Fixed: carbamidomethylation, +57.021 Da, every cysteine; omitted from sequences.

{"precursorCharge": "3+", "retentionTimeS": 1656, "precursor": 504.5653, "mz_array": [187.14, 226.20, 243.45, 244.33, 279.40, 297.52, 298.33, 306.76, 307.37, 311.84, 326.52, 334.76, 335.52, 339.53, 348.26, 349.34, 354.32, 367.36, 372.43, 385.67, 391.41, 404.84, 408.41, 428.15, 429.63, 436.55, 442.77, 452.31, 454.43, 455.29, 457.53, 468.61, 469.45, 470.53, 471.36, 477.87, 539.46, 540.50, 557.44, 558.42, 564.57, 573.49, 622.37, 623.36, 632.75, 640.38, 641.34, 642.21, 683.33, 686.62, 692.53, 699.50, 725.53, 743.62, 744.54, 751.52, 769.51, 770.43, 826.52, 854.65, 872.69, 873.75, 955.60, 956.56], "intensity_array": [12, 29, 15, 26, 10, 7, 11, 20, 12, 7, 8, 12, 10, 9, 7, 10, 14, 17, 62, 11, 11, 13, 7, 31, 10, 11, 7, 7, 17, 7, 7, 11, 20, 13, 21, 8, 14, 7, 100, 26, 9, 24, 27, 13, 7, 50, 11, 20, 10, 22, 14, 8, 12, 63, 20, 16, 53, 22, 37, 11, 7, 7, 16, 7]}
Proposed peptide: [Formyl]-GGSHSWEGEANKPK [medium]; or GGS[Formyl]HSWEGEANKPK [very low]
Positional isomers that this scan does not fully resolve.
Matched peaks for the first candidate: 244.33: y2+, 279.40: y5++, 349.34: b4-H2O+, 367.36: b4+, 372.43: y3+, 404.84: b8-H2O++, 428.15: y8-H2O++ or y11+++, 454.43: b5+, 457.53: y12+++, 469.45: y4-NH3+ or b9-H2O++, 557.44: y5+, 558.42: y5+ isotope, 573.49: y10++, 640.38: b6+, 641.34: b6+ isotope, 642.21: y11++, 686.62: y6+, 743.62: y7+, 744.54: y7+ isotope, 751.52: b7-H2O+, 769.51: b7+, 770.43: b7+ isotope, 826.52: b8+, 854.65: y8-H2O+, 872.69: y8+, 955.60: b9+, 956.56: b9+ isotope

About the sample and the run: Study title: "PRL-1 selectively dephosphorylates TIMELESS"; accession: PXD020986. The sample analysed here came from Drosophila melanogaster. Experimental condition: strain: S2; material: cells, immunoprecipitated gel band. Peptides were produced with trypsin as the protease. Fragmentation: CID; instrument: LTQ Orbitrap Elite. Fragment m/z values are accurate only to about 0.5.